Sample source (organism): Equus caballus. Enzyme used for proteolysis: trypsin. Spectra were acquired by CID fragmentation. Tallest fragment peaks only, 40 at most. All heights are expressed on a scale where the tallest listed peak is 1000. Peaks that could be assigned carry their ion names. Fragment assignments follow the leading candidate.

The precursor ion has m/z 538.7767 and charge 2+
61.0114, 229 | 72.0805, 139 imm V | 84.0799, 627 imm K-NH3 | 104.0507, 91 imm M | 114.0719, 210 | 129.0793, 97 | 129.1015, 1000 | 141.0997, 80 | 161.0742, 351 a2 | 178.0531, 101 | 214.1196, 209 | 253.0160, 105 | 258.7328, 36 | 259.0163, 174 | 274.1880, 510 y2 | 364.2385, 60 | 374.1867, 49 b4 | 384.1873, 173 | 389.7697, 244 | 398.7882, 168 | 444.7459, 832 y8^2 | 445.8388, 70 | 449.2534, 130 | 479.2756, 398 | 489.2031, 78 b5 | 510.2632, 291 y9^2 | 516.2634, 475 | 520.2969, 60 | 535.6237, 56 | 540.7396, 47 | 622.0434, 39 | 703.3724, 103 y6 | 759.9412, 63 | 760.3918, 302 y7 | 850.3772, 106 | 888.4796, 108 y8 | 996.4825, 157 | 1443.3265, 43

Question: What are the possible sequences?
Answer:
#1 GMKGDTVNVR [almost certain]

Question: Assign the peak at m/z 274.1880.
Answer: You are looking at y2 at m/z 274.1880, which corresponds to the last 2 residues (VR), charge 1+.

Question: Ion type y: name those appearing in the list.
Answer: y2, y6, y7, y8 and y9.